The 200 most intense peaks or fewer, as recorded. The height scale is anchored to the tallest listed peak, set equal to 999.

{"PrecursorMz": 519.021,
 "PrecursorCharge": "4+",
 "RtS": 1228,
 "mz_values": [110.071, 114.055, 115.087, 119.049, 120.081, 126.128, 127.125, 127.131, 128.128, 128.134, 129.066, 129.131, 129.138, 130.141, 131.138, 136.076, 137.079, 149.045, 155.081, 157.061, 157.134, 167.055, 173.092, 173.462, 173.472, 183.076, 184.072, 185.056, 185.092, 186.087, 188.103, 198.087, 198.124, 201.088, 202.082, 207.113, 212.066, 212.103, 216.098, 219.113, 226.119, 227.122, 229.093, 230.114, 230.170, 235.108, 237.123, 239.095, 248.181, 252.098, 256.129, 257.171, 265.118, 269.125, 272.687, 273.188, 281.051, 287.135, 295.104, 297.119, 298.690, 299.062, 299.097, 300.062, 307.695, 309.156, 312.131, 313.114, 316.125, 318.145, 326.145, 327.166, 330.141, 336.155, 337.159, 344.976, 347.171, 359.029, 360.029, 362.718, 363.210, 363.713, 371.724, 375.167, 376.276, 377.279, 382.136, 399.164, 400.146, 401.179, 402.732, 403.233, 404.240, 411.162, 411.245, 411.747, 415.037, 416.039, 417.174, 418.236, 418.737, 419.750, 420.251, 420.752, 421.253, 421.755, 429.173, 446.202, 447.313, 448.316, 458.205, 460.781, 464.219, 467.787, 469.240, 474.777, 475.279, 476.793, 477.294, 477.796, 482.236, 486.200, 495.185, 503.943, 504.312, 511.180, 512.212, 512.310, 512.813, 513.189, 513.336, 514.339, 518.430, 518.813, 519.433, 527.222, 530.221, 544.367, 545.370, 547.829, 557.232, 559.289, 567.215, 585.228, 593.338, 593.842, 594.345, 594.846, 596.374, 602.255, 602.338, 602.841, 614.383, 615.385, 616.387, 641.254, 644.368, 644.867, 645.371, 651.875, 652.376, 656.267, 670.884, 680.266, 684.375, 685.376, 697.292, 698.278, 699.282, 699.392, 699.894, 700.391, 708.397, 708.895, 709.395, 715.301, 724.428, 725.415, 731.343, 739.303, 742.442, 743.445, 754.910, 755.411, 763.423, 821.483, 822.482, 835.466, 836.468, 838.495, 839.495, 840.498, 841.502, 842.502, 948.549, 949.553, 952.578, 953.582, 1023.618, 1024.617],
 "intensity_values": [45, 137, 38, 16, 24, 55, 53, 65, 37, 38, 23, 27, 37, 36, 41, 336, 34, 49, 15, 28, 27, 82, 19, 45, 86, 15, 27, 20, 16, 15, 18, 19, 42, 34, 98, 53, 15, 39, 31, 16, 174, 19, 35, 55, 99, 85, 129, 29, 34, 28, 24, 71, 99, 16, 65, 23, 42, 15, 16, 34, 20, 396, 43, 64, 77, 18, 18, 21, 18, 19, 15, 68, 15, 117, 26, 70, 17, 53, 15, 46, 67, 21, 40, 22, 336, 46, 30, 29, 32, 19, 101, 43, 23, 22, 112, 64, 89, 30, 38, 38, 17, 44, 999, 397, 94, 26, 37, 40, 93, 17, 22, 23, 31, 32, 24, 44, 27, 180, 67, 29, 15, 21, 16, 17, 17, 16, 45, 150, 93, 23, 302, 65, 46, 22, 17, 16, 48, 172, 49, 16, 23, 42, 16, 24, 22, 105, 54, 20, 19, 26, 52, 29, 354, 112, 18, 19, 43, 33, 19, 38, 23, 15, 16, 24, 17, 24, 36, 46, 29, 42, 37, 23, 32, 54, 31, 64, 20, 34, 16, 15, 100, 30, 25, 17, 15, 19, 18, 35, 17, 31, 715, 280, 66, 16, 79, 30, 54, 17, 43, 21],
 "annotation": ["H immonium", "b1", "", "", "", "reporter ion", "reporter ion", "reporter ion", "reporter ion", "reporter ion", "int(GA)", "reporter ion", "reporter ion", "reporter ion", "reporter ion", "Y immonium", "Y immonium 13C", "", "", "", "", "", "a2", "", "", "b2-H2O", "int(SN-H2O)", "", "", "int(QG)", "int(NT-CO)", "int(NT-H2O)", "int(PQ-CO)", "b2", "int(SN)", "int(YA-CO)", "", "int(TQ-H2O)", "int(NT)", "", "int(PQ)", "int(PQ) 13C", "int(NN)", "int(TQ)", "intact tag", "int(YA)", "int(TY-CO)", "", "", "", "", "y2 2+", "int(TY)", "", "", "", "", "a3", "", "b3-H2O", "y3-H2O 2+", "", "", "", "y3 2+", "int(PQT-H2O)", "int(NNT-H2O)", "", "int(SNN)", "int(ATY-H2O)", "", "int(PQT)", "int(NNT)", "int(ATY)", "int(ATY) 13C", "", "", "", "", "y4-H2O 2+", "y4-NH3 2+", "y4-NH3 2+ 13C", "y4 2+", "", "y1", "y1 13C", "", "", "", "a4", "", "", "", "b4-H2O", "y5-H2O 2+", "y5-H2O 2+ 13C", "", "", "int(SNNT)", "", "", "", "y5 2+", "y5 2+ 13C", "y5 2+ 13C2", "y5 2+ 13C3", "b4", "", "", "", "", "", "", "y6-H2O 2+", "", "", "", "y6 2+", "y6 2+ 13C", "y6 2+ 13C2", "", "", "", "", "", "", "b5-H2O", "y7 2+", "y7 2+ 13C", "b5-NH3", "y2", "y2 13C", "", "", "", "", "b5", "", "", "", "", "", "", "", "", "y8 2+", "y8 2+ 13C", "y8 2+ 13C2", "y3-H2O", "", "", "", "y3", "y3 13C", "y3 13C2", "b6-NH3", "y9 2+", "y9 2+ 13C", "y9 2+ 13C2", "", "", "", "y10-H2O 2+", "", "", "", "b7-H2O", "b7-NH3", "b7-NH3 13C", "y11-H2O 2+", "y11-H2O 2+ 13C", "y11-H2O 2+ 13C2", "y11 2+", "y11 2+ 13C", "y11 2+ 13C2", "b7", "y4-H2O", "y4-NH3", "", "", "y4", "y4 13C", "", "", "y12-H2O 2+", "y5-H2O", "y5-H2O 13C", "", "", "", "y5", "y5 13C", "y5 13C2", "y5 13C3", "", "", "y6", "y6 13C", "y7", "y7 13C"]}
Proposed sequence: [Acetyl]-ASNNTQGATYALPQTHK[TMT6plex], confident
Mods: acetylation on the N-terminus and a TMT 6/10/11-plex tag on K17; Elemental formula: C86[13C]4H142N25[15N]O30; Explained intensity: 72%; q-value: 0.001; Species: Chaetomium thermophilum; Precursor neutral mass: 2072.055 Da; Stretches of unproven order: none

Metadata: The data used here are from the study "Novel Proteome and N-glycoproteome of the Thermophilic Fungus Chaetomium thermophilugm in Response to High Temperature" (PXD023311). This one is from Thermochaetoides thermophila. Sample conditions: strain: CGMCC 3.17990; material: mycelium; medium: CCM medium; time: 3 days growth; temperature: 30, 50 and 55 °C mixed in one TMT set; fraction: 3. Enzyme: trypsin. Run on Q Exactive Plus, fragmented with HCD.